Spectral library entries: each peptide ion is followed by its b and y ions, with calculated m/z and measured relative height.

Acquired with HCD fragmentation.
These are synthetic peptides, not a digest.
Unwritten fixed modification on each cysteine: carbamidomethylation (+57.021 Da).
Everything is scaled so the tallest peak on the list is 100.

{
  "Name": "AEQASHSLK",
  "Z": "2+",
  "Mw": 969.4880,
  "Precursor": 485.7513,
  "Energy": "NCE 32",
  "m_z": [147.113,201.087,260.197,329.146,347.229,385.711,400.183,450.233,484.288,571.320,642.357,711.306,770.416,824.390,899.458],
  "abundance": [69,75,13,24,26,21,4,16,18,56,100,13,84,5,4],
  "assignment": ["y1","b2","y2","b3","y3","y7(2+)","b4","y8(2+)","y4","y5","y6","b7","y7","b8","y8"]
}

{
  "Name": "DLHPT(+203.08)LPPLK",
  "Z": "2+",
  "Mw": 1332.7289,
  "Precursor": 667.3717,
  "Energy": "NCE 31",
  "m_z": [147.113,229.118,260.197,357.250,366.177,454.302,463.230,484.787,489.251,553.316,567.386,609.858,880.441,968.566,1105.625],
  "abundance": [14,1,1,7,100,63,1,1,2,15,6,1,4,26,1],
  "assignment": ["y1","b2","y2","y3","b3","y4","b4","y7(2+)","b7(2+)","y8(2+)","y5","y9(2+)","b6","y7","y8"]
}

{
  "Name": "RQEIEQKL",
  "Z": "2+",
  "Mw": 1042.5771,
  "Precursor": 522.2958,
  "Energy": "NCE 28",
  "m_z": [132.102,260.197,285.167,328.672,388.255,414.210,456.749,517.298,527.294,656.336,784.395,912.490],
  "abundance": [3,22,2,3,10,12,7,1,31,73,100,9],
  "assignment": ["y1","y2","b2","b5(2+)","y3","b3","b7(2+)","y4","b4","b5","b6","b7"]
}

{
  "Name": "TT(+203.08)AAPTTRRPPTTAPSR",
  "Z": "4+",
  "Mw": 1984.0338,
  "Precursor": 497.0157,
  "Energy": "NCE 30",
  "m_z": [175.119,413.725,479.936,503.615,527.294,580.307,719.400,790.437,813.926,826.442],
  "abundance": [18,6,7,13,67,100,6,26,6,25],
  "assignment": ["y1","y8(2+)","y13(3+)","y14(3+)","y15(3+)","b9(2+)","y13(2+)","y15(2+)","b14(2+)","y8"]
}

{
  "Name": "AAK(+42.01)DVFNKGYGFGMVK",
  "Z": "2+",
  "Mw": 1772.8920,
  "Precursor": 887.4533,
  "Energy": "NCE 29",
  "m_z": [143.081,147.113,246.181,313.187,377.222,428.214,434.243,527.282,581.312,624.316,638.333,673.850,674.351,699.346,731.363,788.394,801.396,816.416,851.935,858.418,986.513,1100.556,1136.573,1193.595,1247.624,1346.693,1397.685,1461.719,1528.725],
  "abundance": [5,40,37,63,5,71,32,46,14,27,39,23,20,28,16,6,18,69,21,87,37,60,16,6,100,22,8,47,6],
  "assignment": ["b2","y1","y2","b3","y3","b4","y4","b5","y5","y11(2+)","y6","y12(2+)","b6","b13(2+)","y13(2+)","b7","y7","y14(2+)","y15(2+)","y8","y9","y10","b10","b11","y11","y12","b13","y13","b14"]
}

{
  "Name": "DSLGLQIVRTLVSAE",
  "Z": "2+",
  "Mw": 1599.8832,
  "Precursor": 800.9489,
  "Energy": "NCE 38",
  "m_z": [148.060,203.066,219.098,306.130,316.150,373.172,405.198,486.256,491.788,542.311,614.314,727.398,775.431,826.467,874.499,982.568,987.583,1083.616,1115.642,1196.700,1228.726,1285.747,1295.768,1382.800],
  "abundance": [100,25,41,13,15,37,3,15,6,6,9,4,27,3,43,7,49,19,63,19,17,54,13,4],
  "assignment": ["y1","b2","y2","y3","b3","b4","y4","b5","b9(2+)","b10(2+)","b6","b7","y7","b8","y8","b9","y9","b10","y10","b11","y11","y12","b12","b13"]
}

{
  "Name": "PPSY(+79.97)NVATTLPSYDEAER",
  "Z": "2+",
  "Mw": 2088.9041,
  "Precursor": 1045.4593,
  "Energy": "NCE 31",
  "m_z": [175.119,282.145,375.199,504.241,525.174,619.268,639.217,738.286,782.332,809.323,869.364,910.371,948.407,966.416,996.933,1011.418,1079.500,1124.502,1180.548,1281.596,1352.633,1451.701,1565.744,1586.677,1895.806],
  "abundance": [14,2,8,24,4,8,12,19,3,18,4,6,3,100,20,2,21,11,22,30,43,7,6,3,3],
  "assignment": ["y1","b3","y3","y4","b4","y5","b5","b6","y6","b7","y7","b8","y16(2+)","y8","y17(2+)","b9","y9","b10","y10","y11","y12","y13","y14","b14","y16"]
}

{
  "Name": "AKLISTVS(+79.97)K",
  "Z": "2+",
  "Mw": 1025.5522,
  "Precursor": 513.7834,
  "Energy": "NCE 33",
  "m_z": [147.113,200.139,313.223,314.111,426.307,513.340,601.259,714.343,827.427],
  "abundance": [5,100,45,6,11,2,12,10,13],
  "assignment": ["y1","b2","b3","y2","b4","b5","y5","y6","y7"]
}

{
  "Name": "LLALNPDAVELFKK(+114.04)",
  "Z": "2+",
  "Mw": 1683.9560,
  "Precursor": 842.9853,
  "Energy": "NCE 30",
  "m_z": [227.175,298.213,389.251,411.297,525.340,536.319,580.819,637.841,649.403,729.901,778.446,877.514,948.551,1063.578,1160.631,1274.674,1387.758,1458.795],
  "abundance": [38,57,12,7,6,12,22,5,11,4,17,8,12,8,100,31,7,6],
  "assignment": ["b2","b3","y2","b4","b5","y3","y9(2+)","y10(2+)","y4","y12(2+)","y5","y6","y7","y8","y9","y10","y11","y12"]
}

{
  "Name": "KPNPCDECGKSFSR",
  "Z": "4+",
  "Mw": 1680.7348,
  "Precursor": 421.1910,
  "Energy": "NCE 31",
  "m_z": [175.119,219.129,226.155,262.151,312.677,340.198,341.188,409.219,421.203,425.182,437.251,448.189,485.724,496.251,543.238,597.281,623.253,681.368,712.308,841.398,970.441],
  "abundance": [45,6,57,21,9,54,16,30,85,5,18,54,26,99,100,6,46,50,12,15,4],
  "assignment": ["y1","b4(2+)","b2","y2","y5(2+)","b3","y6(2+)","y3","y7(2+)","b11(3+)","b4","y11(3+)","y8(2+)","y4","y9(2+)","b5","y10(2+)","y6","b6","y7","y8"]
}

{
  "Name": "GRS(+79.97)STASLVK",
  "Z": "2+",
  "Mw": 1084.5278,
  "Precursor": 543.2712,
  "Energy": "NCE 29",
  "m_z": [147.113,214.130,246.181,359.265,364.142,381.128,420.684,446.297,517.334,618.382,640.245,705.414,727.277,840.361,872.412,939.430],
  "abundance": [100,8,64,11,5,14,11,17,8,7,15,16,28,80,5,96],
  "assignment": ["y1","b2","y2","y3","b7(2+)","b3","b8(2+)","y4","y5","y6","b6","y7","b7","b8","y8","b9"]
}